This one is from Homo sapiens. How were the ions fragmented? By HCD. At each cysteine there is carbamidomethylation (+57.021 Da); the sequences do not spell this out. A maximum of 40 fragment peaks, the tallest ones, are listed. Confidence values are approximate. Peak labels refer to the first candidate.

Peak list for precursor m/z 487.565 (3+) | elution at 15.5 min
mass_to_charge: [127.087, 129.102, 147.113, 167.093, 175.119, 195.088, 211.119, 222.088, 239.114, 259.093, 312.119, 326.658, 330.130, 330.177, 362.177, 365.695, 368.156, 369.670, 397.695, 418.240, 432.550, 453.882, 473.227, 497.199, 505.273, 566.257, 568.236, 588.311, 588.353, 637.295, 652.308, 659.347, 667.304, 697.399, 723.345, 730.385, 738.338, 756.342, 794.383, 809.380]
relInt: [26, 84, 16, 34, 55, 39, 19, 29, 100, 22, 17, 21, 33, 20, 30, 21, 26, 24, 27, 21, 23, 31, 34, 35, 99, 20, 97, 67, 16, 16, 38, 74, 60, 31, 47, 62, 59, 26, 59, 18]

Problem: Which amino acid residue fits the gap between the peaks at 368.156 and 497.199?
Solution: Measured gap 129.043 versus residue mass 129.043: a match to glutamate (E).

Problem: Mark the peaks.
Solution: 175.119 y1 | 418.240 y3 | 505.273 y4 | 652.308 y5 | 326.658 y5^2 | 723.345 y6 | 362.177 y6^2 | 794.383 y7 | 397.695 y7^2 | 453.882 y12^3 | 239.114 b2 | 368.156 b3 | 497.199 b4 | 568.236 b5 | 667.304 b6 | 738.338 b7 | 369.670 b7^2 | 809.380 b8 | 588.311 y5-CH4SO | 659.347 y6-CH4SO | 330.177 y6-CH4SO^2 | 730.385 y7-CH4SO | 365.695 y7-CH4SO^2 | 211.119 a2 | 259.093 internal EE | 312.119 internal EEA-H2O | 330.130 internal EEA

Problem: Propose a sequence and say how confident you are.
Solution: THEEAVAAM(ox)SKDR (99%)